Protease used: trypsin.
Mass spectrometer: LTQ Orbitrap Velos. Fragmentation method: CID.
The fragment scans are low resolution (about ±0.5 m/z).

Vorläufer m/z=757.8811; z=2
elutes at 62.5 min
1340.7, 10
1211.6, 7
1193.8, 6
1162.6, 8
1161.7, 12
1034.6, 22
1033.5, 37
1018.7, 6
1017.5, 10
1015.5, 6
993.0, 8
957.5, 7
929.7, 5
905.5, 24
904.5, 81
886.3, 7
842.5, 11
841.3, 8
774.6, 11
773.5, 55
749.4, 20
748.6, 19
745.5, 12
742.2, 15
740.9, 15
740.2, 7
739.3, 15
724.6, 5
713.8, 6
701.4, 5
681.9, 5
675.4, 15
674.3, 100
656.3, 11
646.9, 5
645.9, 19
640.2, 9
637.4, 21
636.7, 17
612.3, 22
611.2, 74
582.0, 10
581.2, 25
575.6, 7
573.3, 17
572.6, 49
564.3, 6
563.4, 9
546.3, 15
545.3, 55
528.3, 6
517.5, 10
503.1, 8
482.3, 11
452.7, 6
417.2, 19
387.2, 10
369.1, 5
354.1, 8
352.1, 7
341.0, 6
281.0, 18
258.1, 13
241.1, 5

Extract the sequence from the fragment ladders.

The neutral mass is 1513.748 Da for the 2+ precursor at m/z 757.8811.

y ladder, starting at 19.018 for water plus a proton, read from the C-terminus:
y ion 417.2: +398.2 = a stretch of undetermined residues
y ion 545.3: +128.1 = K/Q
y ion 674.3: +129.0 = E
y ion 773.5: +99.2 = V
y ion 904.5: +131.0 = M
y ion 1033.5: +129.0 = E
y ion 1161.7: +128.2 = K/Q
Between the last y ion and the whole peptide (MH+): 353.1 = a stretch of undetermined residues

The b series goes from the N-terminus, and its starting value is a proton (1.007):
b ion 354.1: +353.1 = a stretch of undetermined residues
b ion 482.3: +128.2 = K/Q
b ion 611.2: +128.9 = E
b ion 742.2: +131.0 = M
b ion 841.3: +99.1 = V
b ion 1211.6: +370.3 = a stretch of undetermined residues
b ion 1340.7: +129.1 = E
(MH+ - H2O) less the final b ion: 156.0 = R

From b 1211.6, y 417.2 and the neutral mass: 113.0 = L/I

Together the steps give [gap 353.1](K/Q)EMVE(K/Q)LER, with each open stretch written as its mass. Read L as L or I.

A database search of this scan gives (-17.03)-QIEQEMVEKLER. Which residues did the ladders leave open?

353.1 Da is (-17.03)-QIE, whose residues add up to 353.159.
The peptide's calculated mass is 1513.745 Da.

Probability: 0.99
Interpreted peaks:
  354.1 b3
  387.2 y6(2+)
  417.2 y3
  452.7 y7(2+)
  482.3 b4
  517.5 y8(2+)
  528.3 y4-NH3
  545.3 y4
  546.3 y4+i
  581.2 y9(2+)
  611.2 b5
  612.3 b5+i
  636.7 y10-H2O(2+)
  645.9 y10(2+)
  656.3 y5-H2O
  674.3 y5
  675.4 y5+i
  742.2 b6
  773.5 y6
  774.6 y6+i
  841.3 b7
  904.5 y7
  905.5 y7+i
  1015.5 y8-H2O
  1033.5 y8
  1034.6 y8+i
  1161.7 y9
  1162.6 y9+i
  1211.6 b10
  1340.7 b11